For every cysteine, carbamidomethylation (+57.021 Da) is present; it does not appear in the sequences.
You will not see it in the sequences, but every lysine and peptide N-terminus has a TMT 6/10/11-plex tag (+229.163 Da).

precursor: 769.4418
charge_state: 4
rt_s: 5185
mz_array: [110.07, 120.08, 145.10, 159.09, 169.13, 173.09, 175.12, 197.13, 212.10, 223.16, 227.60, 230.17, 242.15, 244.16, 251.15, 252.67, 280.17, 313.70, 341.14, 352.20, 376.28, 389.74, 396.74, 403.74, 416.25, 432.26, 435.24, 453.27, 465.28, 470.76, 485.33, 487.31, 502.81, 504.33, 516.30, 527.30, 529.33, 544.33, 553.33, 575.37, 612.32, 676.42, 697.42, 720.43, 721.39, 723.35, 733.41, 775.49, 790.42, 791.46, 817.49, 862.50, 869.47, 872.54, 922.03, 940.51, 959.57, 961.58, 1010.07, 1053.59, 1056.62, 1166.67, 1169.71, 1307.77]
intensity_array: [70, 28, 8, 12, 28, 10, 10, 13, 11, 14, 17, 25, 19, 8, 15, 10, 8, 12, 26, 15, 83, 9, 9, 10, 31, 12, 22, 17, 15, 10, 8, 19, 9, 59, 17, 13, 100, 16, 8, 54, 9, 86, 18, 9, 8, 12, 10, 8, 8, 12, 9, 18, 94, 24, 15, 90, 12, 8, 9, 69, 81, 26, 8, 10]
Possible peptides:
- WLPAGDALLQM(ox)ITIHLPSPVTAQK	confident
Molecular formula: C136[13C]8H234N32[15N]2O37S; Calculated mass: 3073.7404 Da; Precursor error: -0.7 ppm; Matched intensity: 76%; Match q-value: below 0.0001; Protein match: Elongation factor 2 (Eef2, P58252); Precursor neutral mass: 3073.738 Da
Peak annotations:
mz,ion
110.07,imm H
145.10,TA-CO internal
159.09,imm W
169.13,PV-CO internal
173.09,TA internal
197.13,PV internal
223.16,IH-CO internal
230.17,whole tag
242.15,LQ internal
244.16,y2-NH3++
251.15,IH internal
252.67,y2++
341.14,PAGD internal
352.20,TIH internal
376.28,y1+
416.25,b1+
465.28,ITIH internal
487.31,y2-NH3+
504.33,y2+
529.33,b2+
575.37,y3+
676.42,y4+
697.42,b4+
775.49,y5+
817.49,y13++
869.47,b6+
872.54,y6+
940.51,b7+
959.57,y7+
1010.07,b16++
1053.59,b8+
1056.62,y8+
1166.67,b9+
1169.71,y9+

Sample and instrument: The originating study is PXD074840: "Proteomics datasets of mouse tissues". Origin (species): Mus musculus. Proteins were digested with trypsin. Fragmentation by HCD; spectra measured on Orbitrap Exploris 240.